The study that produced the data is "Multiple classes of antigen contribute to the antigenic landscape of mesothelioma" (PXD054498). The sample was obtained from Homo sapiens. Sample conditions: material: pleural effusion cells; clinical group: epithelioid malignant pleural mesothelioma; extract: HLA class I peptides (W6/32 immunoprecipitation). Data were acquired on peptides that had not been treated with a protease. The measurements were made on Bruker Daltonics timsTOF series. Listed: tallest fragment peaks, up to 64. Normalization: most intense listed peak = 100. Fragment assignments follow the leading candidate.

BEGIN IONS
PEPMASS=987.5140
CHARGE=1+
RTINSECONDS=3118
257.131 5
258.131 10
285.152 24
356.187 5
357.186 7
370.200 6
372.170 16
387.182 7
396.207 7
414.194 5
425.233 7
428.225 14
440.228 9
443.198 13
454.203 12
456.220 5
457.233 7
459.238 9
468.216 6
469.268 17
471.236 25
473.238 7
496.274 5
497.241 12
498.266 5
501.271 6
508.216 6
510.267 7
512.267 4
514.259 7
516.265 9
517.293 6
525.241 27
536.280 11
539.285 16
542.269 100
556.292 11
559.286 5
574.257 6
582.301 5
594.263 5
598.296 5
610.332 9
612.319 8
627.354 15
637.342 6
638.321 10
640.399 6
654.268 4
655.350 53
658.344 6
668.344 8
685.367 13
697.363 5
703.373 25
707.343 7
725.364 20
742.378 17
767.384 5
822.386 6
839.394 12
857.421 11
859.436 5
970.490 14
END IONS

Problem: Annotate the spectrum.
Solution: 517.29 -> y5+; 703.37 -> y6+ +W; 285.15 -> b3+ +NAV; 471.24 -> b4+ +W; 542.27 -> b5+ +A; 655.35 -> b6+ +L; 742.38 -> b7+ +S; 685.37 -> y6-H2O+; 454.20 -> b4-NH3+; 525.24 -> b5-NH3+; 637.34 -> b6-H2O+; 638.32 -> b6-NH3+; 725.36 -> b7-NH3+; 839.39 -> b8-NH3+; 627.35 -> a6+; 970.49 -> precursor-NH3+; 357.19 -> int AVW; 428.23 -> int AVWA

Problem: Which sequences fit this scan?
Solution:
1. NAVWALSNL | 99%

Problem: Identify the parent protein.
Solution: Importin subunit alpha-5 (KPNA1, P52294), residues 231 to 239 (shared; other genes: 2).

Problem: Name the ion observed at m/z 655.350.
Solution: mz=655.350; ion=b6+; description=the first 6 residues (NAVWAL), charge 1+